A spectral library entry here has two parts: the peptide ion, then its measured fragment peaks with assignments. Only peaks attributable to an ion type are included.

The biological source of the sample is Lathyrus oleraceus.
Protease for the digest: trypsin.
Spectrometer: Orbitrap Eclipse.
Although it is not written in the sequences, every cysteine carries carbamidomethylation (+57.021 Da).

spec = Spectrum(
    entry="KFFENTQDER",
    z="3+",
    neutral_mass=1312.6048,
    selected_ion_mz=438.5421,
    mz_values=[101.071,102.055,120.081,158.092,175.119,249.123,258.160,259.144,265.122,267.149,276.171,277.118,286.151,287.135,295.144,304.162,384.192,391.161,395.244,405.227,406.215,419.188,423.239,424.186,524.285,529.235,530.221,534.270,547.247,552.282,648.296,649.297,666.323,744.325,745.315,749.359,767.372,873.365,874.358],
    intensity_values=[35,48,440,51,333,77,61,55,38,215,78,92,122,47,88,1000,34,33,32,77,58,562,135,33,46,58,397,61,294,117,92,151,75,45,54,37,42,35,42],
    assignment=["imm. Q","imm. E","imm. F","y1-NH3","y1","internal FE-CO","b2-H2O","b2-NH3","y4-H2O++","internal FF-CO","b2","internal FE","y2-H2O","y2-NH3","internal FF","y2","b6++","internal FEN","a3","b3-H2O","b3-NH3","y3","b3","internal FFE","a4","y4-H2O","y4-NH3","b4-H2O","y4","b4","y5","b5-NH3","b5","y6-H2O","y6-NH3","b6-H2O","b6","y7-H2O","y7-NH3"]
)
Conf.: firm

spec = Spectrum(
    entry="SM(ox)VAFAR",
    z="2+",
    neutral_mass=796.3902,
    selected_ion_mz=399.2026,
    mz_values=[72.081,120.081,158.092,171.077,175.119,229.130,235.075,246.156,270.145,367.204,376.199,393.225,464.263,563.331],
    intensity_values=[72,376,84,305,380,137,280,67,55,168,118,193,676,1000],
    assignment=["imm. V","imm. F","y1-NH3","b2-CH4SO","y1","y2-NH3","b2","y2","b3-CH4SO","precursor-CH4SO++","y3-NH3","y3","y4","y5"]
)
Conf.: firm

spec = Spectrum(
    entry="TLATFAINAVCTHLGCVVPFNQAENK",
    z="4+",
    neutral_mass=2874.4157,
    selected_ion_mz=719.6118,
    mz_values=[120.081,129.102,187.144,215.139,217.134,245.129,261.156,286.176,302.150,320.161,359.172,369.214,387.225,391.198,461.235,474.233,487.231,516.283,558.267,587.319,589.296,605.330,687.311,700.401,703.337,832.451,850.404,856.914,857.417,865.923,885.481,903.490,929.439,930.432,947.456,986.970,1046.523,1079.512],
    intensity_values=[42,21,272,117,59,27,35,58,43,42,40,36,36,50,49,254,44,55,35,102,27,65,55,43,122,24,95,23,28,29,23,45,30,86,1000,22,27,29],
    assignment=["imm. F","y1-H2O","a2","b2","internal PF-CO","internal PF","y2","b3","internal ATF-H2O","internal ATF","internal CVV","b4-H2O","b4","internal ATFA","y4","y8++","internal PFNQ","b5-H2O","internal PFNQA","b6-H2O","y5","b6","internal PFNQAE","b7-H2O","y6","b8","y7","b16-H2O++","y15++","b16++","b9-H2O","b9","y8-H2O","y8-NH3","y8","y17++","y9","y19++"]
)
Conf.: firm

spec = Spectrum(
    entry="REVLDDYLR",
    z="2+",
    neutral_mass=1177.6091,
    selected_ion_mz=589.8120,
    mz_values=[86.096,136.075,158.091,175.118,451.267,566.294,581.299,596.306,613.332,711.332,728.359,891.424,893.475,976.513,1004.509,1022.523],
    intensity_values=[334,368,120,545,741,532,834,100,493,177,1000,360,151,193,220,189],
    assignment=["imm. L/I","imm. Y","y1-NH3","y1","y3","y4","precursor-NH3++","b5-NH3","b5","b6-NH3","b6","b7","y7","a8","b8","y8"]
)
Conf.: firm